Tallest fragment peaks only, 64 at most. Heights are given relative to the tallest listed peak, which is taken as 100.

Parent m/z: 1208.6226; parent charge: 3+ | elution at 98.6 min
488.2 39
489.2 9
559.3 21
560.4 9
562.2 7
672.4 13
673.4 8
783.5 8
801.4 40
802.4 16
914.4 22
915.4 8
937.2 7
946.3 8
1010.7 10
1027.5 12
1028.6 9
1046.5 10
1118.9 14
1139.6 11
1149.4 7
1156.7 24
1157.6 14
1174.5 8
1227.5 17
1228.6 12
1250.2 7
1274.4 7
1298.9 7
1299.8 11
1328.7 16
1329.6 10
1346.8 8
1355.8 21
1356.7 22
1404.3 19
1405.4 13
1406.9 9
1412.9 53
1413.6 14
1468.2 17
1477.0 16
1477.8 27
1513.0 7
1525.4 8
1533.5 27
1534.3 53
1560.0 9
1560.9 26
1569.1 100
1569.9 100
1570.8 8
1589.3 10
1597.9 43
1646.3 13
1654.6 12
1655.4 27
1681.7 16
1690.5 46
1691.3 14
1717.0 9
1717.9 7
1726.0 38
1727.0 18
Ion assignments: 488.2 = y5, 559.3 = y6, 672.4 = y7, 801.4 = y8, 914.4 = y9, 1027.5 = y10, 1156.7 = y11, 1328.7 = y13, 1046.5 = b11, 946.3 = b19²⁺, 1010.7 = b20²⁺, 1355.8 = b26²⁺, 1477.0 = b28²⁺, 1533.5 = b29²⁺, 1569.1 = b30²⁺, 1654.6 = b32²⁺, 783.5 = y8-H2O, 1346.8 = b26-H2O²⁺, 1560.0 = b30-H2O²⁺, 1139.6 = y11-NH3 or b22-H2O²⁺, 489.2 = y5 13C, 560.4 = y6 13C, 802.4 = y8 13C, 915.4 = y9 13C, 1028.6 = y10 13C, 1157.6 = y11 13C, 1329.6 = y13 13C
Proposed peptides: {"GNYAERVGAGAPVYMAAVLEYLTAEILELAGNAAR": "good, 90%"}
Elemental formula: C161H255N43O50S
Precursor mass error: +0.2 ppm
Matched intensity: 41%
Cleavages seen: 12 of 34
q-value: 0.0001

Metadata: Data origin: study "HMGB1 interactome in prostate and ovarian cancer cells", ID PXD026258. The sample is from Homo sapiens. Recorded for this sample: material: cancer cells. Digestion enzyme: trypsin. Instrument: LTQ Orbitrap Velos; fragmentation: CID. Low-resolution MS/MS; allow 0.5 m/z on fragment masses.